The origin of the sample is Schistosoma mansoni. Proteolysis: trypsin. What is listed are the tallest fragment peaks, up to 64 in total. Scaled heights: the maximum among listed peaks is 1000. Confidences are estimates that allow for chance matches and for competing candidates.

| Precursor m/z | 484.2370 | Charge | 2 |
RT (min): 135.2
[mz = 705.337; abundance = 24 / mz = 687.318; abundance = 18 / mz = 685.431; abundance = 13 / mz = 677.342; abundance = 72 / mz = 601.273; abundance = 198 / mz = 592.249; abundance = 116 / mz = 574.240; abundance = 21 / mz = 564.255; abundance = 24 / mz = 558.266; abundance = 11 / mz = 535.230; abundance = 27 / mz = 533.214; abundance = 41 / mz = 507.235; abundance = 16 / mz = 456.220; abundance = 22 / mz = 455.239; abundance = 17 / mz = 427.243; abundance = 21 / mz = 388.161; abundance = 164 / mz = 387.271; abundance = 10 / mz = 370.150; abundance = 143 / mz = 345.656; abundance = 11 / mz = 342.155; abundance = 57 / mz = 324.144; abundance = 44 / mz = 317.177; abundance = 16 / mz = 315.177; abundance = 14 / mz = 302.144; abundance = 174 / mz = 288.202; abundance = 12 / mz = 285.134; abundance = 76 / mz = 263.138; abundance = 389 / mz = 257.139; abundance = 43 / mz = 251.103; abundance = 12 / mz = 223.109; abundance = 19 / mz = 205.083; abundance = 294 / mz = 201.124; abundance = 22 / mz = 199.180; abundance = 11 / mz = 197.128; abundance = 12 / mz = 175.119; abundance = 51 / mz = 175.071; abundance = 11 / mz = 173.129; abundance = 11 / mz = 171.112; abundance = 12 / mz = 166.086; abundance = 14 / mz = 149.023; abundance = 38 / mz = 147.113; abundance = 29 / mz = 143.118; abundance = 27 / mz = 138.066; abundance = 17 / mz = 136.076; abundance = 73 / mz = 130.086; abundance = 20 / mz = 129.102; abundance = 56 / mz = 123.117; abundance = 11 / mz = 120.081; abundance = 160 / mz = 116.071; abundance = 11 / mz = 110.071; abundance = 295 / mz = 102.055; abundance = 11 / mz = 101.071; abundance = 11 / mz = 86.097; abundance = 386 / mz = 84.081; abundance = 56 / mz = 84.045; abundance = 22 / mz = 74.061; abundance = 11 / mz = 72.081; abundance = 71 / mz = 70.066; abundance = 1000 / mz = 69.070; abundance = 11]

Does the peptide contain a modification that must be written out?
None.

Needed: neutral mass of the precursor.
966.459 Da, calculated as (m/z − 1.00728) × 2.

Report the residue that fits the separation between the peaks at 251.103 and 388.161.
A gap of 137.058 fits histidine (H), residue mass 137.059.

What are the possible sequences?
  SYHFGLPF	confident, 98%

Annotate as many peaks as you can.
immonium P at 70.066, immonium L/I at 86.097, immonium H at 110.071, immonium F at 120.081, immonium Y at 136.076, internal GL-CO at 143.118, y1+ at 166.086, internal GL at 171.112, a2+ at 223.109, b2+ at 251.103, internal HF-CO at 257.139, y2+ at 263.138, internal HF at 285.134, internal HFG at 342.155, b3-H2O+ at 370.150, b3+ at 388.161, internal HFGL at 455.239, a4+ at 507.235, b4+ at 535.230, a5+ at 564.255, b5-H2O+ at 574.240, b5+ at 592.249, a6+ at 677.342, b6-H2O+ at 687.318, b6+ at 705.337

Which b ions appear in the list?
b2, b3, b4, b5 and b6.

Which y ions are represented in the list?
y1 and y2.